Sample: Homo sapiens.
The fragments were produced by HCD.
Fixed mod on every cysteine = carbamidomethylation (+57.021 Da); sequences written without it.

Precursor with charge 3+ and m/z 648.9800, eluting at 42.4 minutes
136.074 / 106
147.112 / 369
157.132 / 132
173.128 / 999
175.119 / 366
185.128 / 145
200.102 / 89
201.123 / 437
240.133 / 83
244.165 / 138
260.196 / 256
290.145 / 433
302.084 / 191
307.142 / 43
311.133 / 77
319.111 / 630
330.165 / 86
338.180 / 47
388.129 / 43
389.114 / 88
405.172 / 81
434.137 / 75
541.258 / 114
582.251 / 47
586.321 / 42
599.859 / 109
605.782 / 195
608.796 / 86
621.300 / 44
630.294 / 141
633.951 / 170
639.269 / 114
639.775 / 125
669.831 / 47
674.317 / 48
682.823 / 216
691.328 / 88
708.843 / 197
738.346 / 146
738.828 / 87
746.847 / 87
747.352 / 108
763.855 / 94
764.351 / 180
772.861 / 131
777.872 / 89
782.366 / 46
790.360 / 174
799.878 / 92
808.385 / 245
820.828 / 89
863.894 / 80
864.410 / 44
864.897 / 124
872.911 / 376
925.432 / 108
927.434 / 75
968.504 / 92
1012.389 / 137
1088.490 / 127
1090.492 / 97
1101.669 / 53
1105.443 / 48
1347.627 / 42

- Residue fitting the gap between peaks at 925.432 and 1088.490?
  Observed difference: 163.058. Matching residue: tyrosine (Y). Residue mass: 163.063.

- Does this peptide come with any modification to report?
  No, nothing to report.

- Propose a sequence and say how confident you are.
  1) SLEAQAEKYSQKEDRY | high

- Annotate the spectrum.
  338.180 -> y2 +RY, 582.251 -> y4 +ED, 925.432 -> y7 +SQK, 1088.490 -> y8 +Y, 608.796 -> y9²⁺ +K, 708.843 -> y11²⁺ +AE, 772.861 -> y12²⁺ +Q, 808.385 -> y13²⁺ +A, 872.911 -> y14²⁺ +E, 201.123 -> b2 +SL, 330.165 -> b3 +E, 763.855 -> y12-H2O²⁺, 764.351 -> y12-NH3²⁺, 799.878 -> y13-NH3²⁺, 863.894 -> y14-H2O²⁺, 864.410 -> y14-NH3²⁺, 1090.492 -> b10-NH3, 738.346 -> b13-NH3²⁺, 173.128 -> a2, 136.074 -> immonium Y

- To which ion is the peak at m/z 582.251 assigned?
  The ion y4 accounts for m/z 582.251: the last 4 residues (EDRY), charge 1+.

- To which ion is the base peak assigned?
  mz=173.128; ion=a2; description=the first 2 residues (SL), charge 1+, minus CO